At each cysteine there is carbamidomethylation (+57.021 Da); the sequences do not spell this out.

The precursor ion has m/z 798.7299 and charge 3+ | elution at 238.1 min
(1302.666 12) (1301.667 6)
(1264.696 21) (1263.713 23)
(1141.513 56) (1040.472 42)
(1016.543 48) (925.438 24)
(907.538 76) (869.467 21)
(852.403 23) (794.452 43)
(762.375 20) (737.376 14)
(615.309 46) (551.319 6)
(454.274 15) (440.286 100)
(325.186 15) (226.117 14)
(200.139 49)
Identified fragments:
m/z 551.319: y4+
m/z 737.376: y6+ +AD
m/z 852.403: y7+ +D
m/z 1040.472: y9+ +GM
m/z 1141.513: y10+ +T
m/z 325.186: b3+ +NLP
m/z 794.452: b7+
m/z 200.139: a2+
Proposed peptides:
- NLPQVLECSLVTGMDADYQLK: 0.90
PTMs: only the fixed ones
Molecular formula: C103H168N26O35S2
Calculated monoisotopic mass: 2393.1607 Da
Precursor error: +3.0 ppm
Explained intensity: 37%
Protein: AsnC family transcriptional regulator (PP_4776, Q88DP7)
Protein positions: 91-111
Organism: Pseudomonas putida
Measured neutral mass: 2393.168 Da
Stretches of unproven order: N1-P3, Q4-E7, C8-V11, G13-M14, A16-D17, Y18-K21
Further peaks fit a co-eluting peptide: LRQPDALLIAGDIFDTVNPPVK [z=3] - y4+ 440.286, y8+ 869.467, b8+ 907.538, y9+ 1016.543, y12+ 1301.667

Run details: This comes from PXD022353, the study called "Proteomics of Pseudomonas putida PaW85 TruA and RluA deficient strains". Material from Pseudomonas putida KT2440 was analysed. The sample: strain: PaW85 (KT2440 isogenic); material: whole cells; genotype: rluA deletion; medium: M9 glucose + casamino acids; time: mid-log phase. The protease used was trypsin. The peptides were measured on LTQ Orbitrap XL.